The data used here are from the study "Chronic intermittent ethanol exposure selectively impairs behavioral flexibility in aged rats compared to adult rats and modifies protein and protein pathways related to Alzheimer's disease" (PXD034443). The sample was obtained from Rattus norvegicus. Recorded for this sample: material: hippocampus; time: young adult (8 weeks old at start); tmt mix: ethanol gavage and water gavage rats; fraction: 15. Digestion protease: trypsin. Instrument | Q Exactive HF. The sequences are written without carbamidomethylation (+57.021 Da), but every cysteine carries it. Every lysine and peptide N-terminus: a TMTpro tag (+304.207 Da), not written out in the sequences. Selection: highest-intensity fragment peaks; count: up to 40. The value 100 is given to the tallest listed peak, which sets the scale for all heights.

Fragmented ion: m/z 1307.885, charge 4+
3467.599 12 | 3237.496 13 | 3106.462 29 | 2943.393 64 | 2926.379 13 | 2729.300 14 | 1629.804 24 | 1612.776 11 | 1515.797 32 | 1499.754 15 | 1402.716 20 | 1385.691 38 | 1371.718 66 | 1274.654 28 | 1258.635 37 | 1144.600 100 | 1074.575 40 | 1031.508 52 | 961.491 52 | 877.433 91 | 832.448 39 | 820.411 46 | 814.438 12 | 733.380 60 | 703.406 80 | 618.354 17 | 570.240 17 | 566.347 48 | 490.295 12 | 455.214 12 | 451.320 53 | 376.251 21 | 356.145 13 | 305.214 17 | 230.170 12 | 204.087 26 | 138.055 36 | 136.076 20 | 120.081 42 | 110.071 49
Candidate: ANQDSGPGLNLEEFIAFEHPEEVDYMTEFVIQEALEEHDK
Estimated confidence: 99%
Theoretical neutral mass: 5227.5105 Da; Intensity explained: 94%; Source protein: Reticulocalbin-2 (Rcn2, Q62703); Measured neutral mass: 5227.511 Da
Matched peaks: y1 at 451.320 | y2 at 566.347 | y3 at 703.406 | y4 at 832.448 | y5 at 961.491 | y6 at 1074.575 | y8 at 1274.654 | y9 at 1402.716 | y10 at 1515.797 | b1 at 376.251 | b2 at 490.295 | b3 at 618.354 | b4 at 733.380 | b5 at 820.411 | b6 at 877.433 | b8 at 1031.508 | b9 at 1144.600 | b10 at 1258.635 | b11 at 1371.718 | b13 at 1629.804 | b22 at 2729.300 | b24 at 2943.393 | b25 at 3106.462 | b26 at 3237.496 | b28 at 3467.599 | y4-H2O at 814.438 | y9-NH3 at 1385.691 | b13-NH3 at 1612.776 | b24-NH3 at 2926.379 | PEE internal at 356.145 | PEEV internal at 455.214 | PEEVD internal at 570.240 | Imm-H at 110.071 | Imm-F at 120.081 | Imm-Y at 136.076 | intact tag at 305.214